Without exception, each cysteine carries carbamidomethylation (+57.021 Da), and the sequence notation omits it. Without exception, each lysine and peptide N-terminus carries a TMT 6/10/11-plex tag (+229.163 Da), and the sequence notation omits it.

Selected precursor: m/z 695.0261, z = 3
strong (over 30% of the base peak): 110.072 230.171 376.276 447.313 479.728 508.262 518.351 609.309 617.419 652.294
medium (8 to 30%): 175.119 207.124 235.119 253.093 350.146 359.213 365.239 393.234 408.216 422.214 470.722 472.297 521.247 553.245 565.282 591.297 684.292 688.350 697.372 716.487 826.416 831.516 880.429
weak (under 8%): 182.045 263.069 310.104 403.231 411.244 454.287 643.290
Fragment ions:
376.276  y1 +K
447.313  y2 +A
518.351  y3 +A
617.419  y4 +V
716.487  y5 +V
831.516  y6 +D
393.234  b1 +Y
508.262  b2 +N(+0.98)
609.309  b3 +T
422.214  b5++ +PH
479.728  b6++ +D
553.245  b7++ +M(+15.99)
684.292  b9++ +FD
591.297  b3-H2O
688.350  b4-H2O
470.722  b6-H2O++
365.239  a1
207.124  internal PH-CO
235.119  internal PH
253.093  internal HD
263.069  internal DM(+15.99)
350.146  internal PHD
110.072  H immonium
230.171  tag ion
Leading candidate: YN(+0.98)TPHDM(+15.99)FDVVAAK (confidence 99%)
Precursor error: +3.2 ppm | Protein match: Nebulin (Neb, A0A571BF58) | Location: 1132-1145 | Organism: Mus musculus | Measured neutral mass: 2082.056 Da | Stretches of unproven order: P4-H5

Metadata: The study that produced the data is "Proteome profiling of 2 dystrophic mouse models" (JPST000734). Species: Mus musculus. Sample details: strain: C57BL/6 background; material: tibialis anterior muscle; health: mixed: healthy and Duchenne muscular dystrophy models; time: 80 weeks of age; multiplexed genotypes: wild type, mdx, mdx52 (3 mice each); fraction: IEF fraction 29. Peptides were produced with trypsin as the protease. Fragment spectra were generated by HCD and measured on Q Exactive.